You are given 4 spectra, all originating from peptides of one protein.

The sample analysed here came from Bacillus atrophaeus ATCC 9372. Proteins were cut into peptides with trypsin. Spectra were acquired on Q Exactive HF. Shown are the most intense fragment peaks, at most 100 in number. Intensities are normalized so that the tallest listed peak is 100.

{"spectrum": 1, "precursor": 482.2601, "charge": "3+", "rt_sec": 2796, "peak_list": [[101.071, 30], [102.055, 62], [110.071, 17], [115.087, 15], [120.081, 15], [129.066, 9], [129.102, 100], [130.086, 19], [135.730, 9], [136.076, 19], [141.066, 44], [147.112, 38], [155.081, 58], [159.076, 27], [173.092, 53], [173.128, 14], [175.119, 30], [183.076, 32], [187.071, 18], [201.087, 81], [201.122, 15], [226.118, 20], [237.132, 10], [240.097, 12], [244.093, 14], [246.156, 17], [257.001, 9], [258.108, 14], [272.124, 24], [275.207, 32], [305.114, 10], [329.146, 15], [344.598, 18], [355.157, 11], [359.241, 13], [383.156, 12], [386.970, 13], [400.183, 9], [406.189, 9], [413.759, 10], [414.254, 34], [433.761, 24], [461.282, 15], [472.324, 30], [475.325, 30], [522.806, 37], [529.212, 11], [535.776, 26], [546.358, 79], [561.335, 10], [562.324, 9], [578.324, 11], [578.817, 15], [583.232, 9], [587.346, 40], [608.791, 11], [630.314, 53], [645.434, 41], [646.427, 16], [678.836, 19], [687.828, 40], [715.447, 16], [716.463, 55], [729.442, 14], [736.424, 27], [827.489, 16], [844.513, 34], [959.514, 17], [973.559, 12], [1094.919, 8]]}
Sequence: EAAEAEQAVASIKK - 99%
Peak assignments: 147.11 = y_1; 275.21 = y_2; 475.33 = y_4; 546.36 = y_5; 645.43 = y_6; 716.46 = y_7; 844.51 = y_8; 973.56 = y_9; 522.81 = y_10^2; 201.09 = b_2; 272.12 = b_3; 129.10 = y_1-18; 130.09 = y_1-17; 827.49 = y_8-17; 413.76 = y_8-18^2; 414.25 = y_8-17^2; 578.32 = y_11-18^2; 578.82 = y_11-17^2; 183.08 = b_2-18; 383.16 = b_4-18; 583.23 = b_6-18; 102.06 = a_1; 173.09 = a_2; 141.07 = internal AS-18; 159.08 = internal AS; 173.13 = internal SI-28; 201.12 = internal SI; 240.10 = internal EQ-18; 258.11 = internal EQ; 329.15 = internal AEQ; 400.18 = internal AEQA; 101.07 = Imm-Q
Another precursor seems to contribute: ADGDQDEKDLLAR/3 at m/z 482.57, with 175.12 = y_1; 187.07 = b_2; 244.09 = b_3; 246.16 = y_2; 359.24 = y_3; 472.32 = y_4; 587.35 = y_5; 715.45 = y_6; 959.51 = y_8

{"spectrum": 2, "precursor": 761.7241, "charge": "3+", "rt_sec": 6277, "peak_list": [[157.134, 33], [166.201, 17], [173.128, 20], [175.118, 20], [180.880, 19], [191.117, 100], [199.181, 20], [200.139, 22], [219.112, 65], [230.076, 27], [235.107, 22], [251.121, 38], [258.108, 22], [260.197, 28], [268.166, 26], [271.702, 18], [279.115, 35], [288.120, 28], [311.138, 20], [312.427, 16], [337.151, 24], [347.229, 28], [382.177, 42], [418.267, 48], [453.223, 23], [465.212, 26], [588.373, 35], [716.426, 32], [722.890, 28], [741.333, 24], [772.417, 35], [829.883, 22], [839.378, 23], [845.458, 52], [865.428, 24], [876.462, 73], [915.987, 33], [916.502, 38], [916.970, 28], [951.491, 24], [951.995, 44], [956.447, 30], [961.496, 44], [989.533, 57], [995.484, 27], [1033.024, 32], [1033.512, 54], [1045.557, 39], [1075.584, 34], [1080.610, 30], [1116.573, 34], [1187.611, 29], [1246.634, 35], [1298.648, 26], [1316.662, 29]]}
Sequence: AFYATADVKEAAEAEQAVASIK - 99%
Peak assignments: 260.20 = y_2; 347.23 = y_3; 418.27 = y_4; 588.37 = y_6; 716.43 = y_7; 845.46 = y_8; 916.50 = y_9; 1045.56 = y_10; 1116.57 = y_11; 1187.61 = y_12; 1316.66 = y_13; 722.89 = y_14^2; 772.42 = y_15^2; 915.99 = y_18^2; 951.49 = y_19^2; 1033.02 = y_20^2; 219.11 = b_2; 382.18 = b_3; 839.38 = b_8; 1298.65 = y_13-18; 191.12 = a_2; 235.11 = internal YA; 258.11 = internal EQ; 288.12 = internal TAD; 311.14 = internal FY; 952.00 = y_19^2+i

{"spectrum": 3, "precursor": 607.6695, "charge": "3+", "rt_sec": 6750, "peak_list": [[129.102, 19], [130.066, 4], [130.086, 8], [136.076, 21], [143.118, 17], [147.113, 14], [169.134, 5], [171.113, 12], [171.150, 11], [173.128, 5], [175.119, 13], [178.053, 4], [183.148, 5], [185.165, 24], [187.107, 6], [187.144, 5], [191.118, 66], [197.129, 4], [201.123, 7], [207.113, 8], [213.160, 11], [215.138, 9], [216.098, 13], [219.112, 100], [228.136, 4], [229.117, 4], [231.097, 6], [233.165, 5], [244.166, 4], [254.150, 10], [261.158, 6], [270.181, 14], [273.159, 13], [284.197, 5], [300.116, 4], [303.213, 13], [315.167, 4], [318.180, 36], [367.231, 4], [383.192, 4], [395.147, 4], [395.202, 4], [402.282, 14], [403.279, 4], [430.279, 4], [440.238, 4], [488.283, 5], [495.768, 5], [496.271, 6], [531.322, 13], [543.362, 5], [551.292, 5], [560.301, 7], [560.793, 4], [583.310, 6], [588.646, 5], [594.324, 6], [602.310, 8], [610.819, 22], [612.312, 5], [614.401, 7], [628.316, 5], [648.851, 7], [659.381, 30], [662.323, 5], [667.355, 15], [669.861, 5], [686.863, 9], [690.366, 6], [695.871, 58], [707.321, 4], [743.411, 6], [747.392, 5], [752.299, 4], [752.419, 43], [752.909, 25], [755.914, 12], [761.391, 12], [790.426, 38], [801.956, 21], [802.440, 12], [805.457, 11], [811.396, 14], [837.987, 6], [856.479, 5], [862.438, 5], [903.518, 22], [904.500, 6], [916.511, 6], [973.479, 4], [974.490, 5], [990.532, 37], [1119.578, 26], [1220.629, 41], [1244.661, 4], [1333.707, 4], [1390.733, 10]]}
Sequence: FAVLGLTESLMQEVRK - 99%
Peak assignments: 147.11 = y_1; 303.21 = y_2; 402.28 = y_3; 531.32 = y_4; 659.38 = y_5; 790.43 = y_6; 903.52 = y_7; 990.53 = y_8; 495.77 = y_8^2; 1119.58 = y_9; 560.30 = y_9^2; 1220.63 = y_10; 610.82 = y_10^2; 1333.71 = y_11; 667.36 = y_11^2; 1390.73 = y_12; 695.87 = y_12^2; 752.42 = y_13^2; 801.96 = y_14^2; 219.11 = b_2; 318.18 = b_3; 488.28 = b_5; 129.10 = y_1-18; 130.09 = y_1-17; 551.29 = y_9-18^2; 602.31 = y_10-17^2; 686.86 = y_12-18^2; 743.41 = y_13-18^2; 191.12 = a_2; 143.12 = internal AV-28; 171.11 = internal AV; 173.13 = internal SL-28; 185.17 = internal VL-28; 187.14 = internal LT-28; 197.13 = internal LT-18; 201.12 = internal SL; 213.16 = internal VL; 215.14 = internal LT; 229.12 = internal EV; 231.10 = internal TE; 270.18 = internal VLG; 284.20 = internal AVL

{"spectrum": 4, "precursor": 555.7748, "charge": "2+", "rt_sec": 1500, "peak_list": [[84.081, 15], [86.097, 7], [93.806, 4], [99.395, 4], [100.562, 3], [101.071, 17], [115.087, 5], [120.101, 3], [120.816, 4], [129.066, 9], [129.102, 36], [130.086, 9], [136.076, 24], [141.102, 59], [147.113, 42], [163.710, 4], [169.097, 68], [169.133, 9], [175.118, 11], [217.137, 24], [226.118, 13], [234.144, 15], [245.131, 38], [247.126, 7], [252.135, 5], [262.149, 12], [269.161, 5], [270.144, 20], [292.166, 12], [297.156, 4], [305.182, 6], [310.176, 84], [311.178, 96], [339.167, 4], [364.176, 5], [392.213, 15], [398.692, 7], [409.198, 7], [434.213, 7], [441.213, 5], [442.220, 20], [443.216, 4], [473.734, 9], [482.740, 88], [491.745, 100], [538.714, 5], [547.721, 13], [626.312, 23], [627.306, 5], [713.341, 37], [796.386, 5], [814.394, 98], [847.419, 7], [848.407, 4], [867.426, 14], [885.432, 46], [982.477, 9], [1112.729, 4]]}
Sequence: GAPATSAYSASK - 99%
Peak assignments: 147.11 = y_1; 234.14 = y_2; 305.18 = y_3; 392.21 = y_4; 626.31 = y_6; 713.34 = y_7; 814.39 = y_8; 885.43 = y_9; 443.22 = y_9^2; 982.48 = y_10; 491.75 = y_10^2; 129.07 = b_2; 226.12 = b_3; 297.16 = b_4; 129.10 = y_1-18; 130.09 = y_1-17; 796.39 = y_8-18; 398.69 = y_8-18^2; 867.43 = y_9-18; 434.21 = y_9-18^2; 482.74 = y_10-18^2; 101.07 = a_2; 269.16 = a_4; 141.10 = internal AP-28; 169.10 = internal AP; 252.14 = internal PAT-18; 270.14 = internal PAT; 84.08 = Imm-K-17; 136.08 = Imm-Y

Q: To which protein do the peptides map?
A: 3-ketoacyl-(Acyl-carrier-protein) reductase (fabG, A0ABN3ZCV7).

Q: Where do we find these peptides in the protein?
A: AFYATADVKEAAEAEQAVASIK (71-92), EAAEAEQAVASIKK (80-93), GAPATSAYSASK (162-173), FAVLGLTESLMQEVRK (174-189).

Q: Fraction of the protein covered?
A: 51 of 252 residues; coverage 20%.